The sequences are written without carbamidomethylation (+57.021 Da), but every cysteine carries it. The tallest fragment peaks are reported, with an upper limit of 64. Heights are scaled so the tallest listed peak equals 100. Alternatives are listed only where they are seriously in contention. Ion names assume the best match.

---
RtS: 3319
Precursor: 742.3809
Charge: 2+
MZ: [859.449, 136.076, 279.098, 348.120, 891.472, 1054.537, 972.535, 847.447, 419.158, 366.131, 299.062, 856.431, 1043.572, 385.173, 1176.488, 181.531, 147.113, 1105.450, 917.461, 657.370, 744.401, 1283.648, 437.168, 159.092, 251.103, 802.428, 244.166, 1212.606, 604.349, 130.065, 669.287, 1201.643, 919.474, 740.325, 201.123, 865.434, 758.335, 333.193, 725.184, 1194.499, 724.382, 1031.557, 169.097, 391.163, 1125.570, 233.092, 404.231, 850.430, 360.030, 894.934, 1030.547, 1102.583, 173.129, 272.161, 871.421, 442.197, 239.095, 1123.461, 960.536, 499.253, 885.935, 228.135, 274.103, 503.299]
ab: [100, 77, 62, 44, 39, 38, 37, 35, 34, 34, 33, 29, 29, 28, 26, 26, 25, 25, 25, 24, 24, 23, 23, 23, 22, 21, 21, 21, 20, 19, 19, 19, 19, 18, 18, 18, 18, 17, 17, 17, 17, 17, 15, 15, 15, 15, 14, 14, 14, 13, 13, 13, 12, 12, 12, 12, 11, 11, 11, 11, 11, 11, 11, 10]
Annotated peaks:
- y6, 657.370
- y7 +S, 744.401
- y8 +F, 891.472
- y9 +Y, 1054.537
- y10 +A, 1125.570
- y11 +S, 1212.606
- y12 +A, 1283.648
- b2 +SI, 201.123
- b3 +A, 272.161
- a2, 173.129
- a3, 244.166
- imm Y, 136.076
Possible sequences:
1) SIASAYFSPLTGNR | very high, 99%
Modified residues: none | Source protein: WD repeat-containing protein 76 (WDR76, Q9H967)

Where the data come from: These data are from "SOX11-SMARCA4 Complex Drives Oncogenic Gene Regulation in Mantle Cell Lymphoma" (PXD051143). Biological source: Homo sapiens. Sample conditions: strain: JVM2; material: nuclear protein extract; genotype: BioID2 only (control); treatment: doxycycline 0.1 ug/mL and biotin 50 uM; time: 24 h; extract: streptavidin pull-down of biotinylated proteins. Enzyme used for proteolysis: trypsin. Fragmentation was carried out by HCD, with Orbitrap Fusion Lumos as the instrument.